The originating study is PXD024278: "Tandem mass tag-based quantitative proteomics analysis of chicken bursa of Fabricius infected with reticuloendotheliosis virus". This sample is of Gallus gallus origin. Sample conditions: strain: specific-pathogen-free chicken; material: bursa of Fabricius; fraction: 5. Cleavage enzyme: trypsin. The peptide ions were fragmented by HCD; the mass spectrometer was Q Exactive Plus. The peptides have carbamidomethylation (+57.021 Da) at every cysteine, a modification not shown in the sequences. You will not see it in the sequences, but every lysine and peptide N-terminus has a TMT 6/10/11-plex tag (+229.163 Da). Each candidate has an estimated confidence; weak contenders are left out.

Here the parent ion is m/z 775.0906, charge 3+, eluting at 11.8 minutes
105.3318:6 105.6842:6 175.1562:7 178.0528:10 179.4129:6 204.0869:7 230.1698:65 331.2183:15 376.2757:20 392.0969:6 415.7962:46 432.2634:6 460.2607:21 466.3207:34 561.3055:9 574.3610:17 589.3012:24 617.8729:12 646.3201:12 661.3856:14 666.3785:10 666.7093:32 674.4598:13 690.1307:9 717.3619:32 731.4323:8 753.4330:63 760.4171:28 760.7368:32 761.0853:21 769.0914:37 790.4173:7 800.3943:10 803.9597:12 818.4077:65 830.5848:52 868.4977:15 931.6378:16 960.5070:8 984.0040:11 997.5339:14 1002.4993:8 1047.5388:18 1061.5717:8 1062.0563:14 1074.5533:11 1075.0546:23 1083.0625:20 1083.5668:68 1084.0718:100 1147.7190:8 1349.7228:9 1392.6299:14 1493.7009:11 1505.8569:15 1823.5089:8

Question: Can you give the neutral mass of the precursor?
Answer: 2322.250 Da, i.e. (m/z − 1.00728) × 3.

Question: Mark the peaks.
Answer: 376.2757 [y(1) +K], 830.5848 [y(3) +PK], 415.7962 [y(3)(2+)], 931.6378 [y(4) +T], 466.3207 [y(4)(2+)], 1147.7190 [y(6) +SE], 574.3610 [y(6)(2+)], 617.8729 [y(7)(2+) +S], 661.3856 [y(8)(2+) +S], 1505.8569 [y(10) +PS], 753.4330 [y(10)(2+)], 803.9597 [y(11)(2+) +T], 331.2183 [b(1) +T], 460.2607 [b(2) +E], 589.3012 [b(3) +E], 646.3201 [b(4) +G], 717.3619 [b(5) +A], 818.4077 [b(6) +T], 1002.4993 [b(8) +PS], 1392.6299 [b(12)], 1493.7009 [b(13) +T], 800.3943 [b(6)-H2O], 432.2634 [a(2)], 561.3055 [a(3)], 790.4173 [a(6)], 769.0914 [parent-H2O(3+)], 230.1698 [cleaved tag]

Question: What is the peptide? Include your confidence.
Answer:
* TEEGATPSSSSETPKK | 0.99

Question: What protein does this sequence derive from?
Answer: Myristoylated alanine-rich C-kinase substrate (MARCKS, P16527), residues 103 to 118.

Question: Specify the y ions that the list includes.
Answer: y1, y3, y4, y6, y7, y8, y10 and y11.